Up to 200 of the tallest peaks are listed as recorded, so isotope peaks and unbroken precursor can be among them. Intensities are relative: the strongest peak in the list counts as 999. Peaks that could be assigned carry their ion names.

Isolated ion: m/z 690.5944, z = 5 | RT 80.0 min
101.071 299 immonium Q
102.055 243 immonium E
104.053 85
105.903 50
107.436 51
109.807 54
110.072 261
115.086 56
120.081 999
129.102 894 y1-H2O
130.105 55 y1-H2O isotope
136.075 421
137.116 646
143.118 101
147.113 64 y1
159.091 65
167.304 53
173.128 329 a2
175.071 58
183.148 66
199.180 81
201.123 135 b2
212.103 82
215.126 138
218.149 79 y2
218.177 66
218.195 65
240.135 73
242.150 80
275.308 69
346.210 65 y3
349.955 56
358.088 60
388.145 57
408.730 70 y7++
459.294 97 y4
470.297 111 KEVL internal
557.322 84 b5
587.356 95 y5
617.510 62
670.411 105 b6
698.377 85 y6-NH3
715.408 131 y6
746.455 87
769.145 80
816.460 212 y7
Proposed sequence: TVKEVLPALENNKEQIQKIIETLTQQLQAK via the M+1 peak
P(correct): 0.50
Lower-ranked matches: TVKEVLPALEN(deam)NKEQIQKIIETLTQQLQAK (prob. 0.10); TVKEVLPALENN(deam)KEQIQKIIETLTQQLQAK (prob. 0.10); TVKEVLPALENNKEQIQ(deam)KIIETLTQQLQAK (prob. 0.10); something unlisted (prob. 0.20)

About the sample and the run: The analysed material came from Homo sapiens. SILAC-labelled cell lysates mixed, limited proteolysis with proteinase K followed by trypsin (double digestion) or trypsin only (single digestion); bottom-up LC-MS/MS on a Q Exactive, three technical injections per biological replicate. Sample conditions: strain: MCF-7; material: cell lysate; method: SILAC, Q Exactive; silac pair: MCF-7 vs MCF-7 control. Proteins were digested with trypsin. The method of fragmentation was HCD.